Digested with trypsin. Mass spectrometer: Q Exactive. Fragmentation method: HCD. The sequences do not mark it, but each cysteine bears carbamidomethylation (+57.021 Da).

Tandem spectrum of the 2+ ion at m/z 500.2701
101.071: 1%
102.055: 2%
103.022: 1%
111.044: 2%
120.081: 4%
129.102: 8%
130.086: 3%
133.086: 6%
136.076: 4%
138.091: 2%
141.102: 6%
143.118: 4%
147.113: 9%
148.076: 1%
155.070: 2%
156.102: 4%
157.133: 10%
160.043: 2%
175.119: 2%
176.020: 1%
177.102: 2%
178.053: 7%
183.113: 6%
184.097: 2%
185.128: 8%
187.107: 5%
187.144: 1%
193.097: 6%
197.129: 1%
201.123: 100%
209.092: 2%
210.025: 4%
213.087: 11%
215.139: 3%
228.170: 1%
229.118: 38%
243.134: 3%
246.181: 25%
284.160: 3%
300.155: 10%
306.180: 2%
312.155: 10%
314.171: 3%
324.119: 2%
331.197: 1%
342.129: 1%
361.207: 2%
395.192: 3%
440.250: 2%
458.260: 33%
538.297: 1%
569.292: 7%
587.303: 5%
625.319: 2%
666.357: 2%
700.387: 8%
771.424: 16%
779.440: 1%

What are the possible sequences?
DLALEPDVK (prob. 0.99)

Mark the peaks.
102.055,imm(E)
129.102,y1-H2O
130.086,y1-NH3
147.113,y1
157.133,int(LA-CO)
185.128,int(LA)
201.123,a2
213.087,int(PD)
215.139,int(LE-CO)
228.170,y2-H2O
229.118,b2
243.134,int(LE)
246.181,y2
300.155,b3
312.155,int(PDV)
314.171,int(ALE)
324.119,int(EPD-H2O)
342.129,int(EPD)
361.207,y3
440.250,y4-H2O
458.260,y4
569.292,y5-H2O
587.303,y5
700.387,y6
771.424,y7

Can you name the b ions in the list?
b2 and b3.

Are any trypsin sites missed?
No.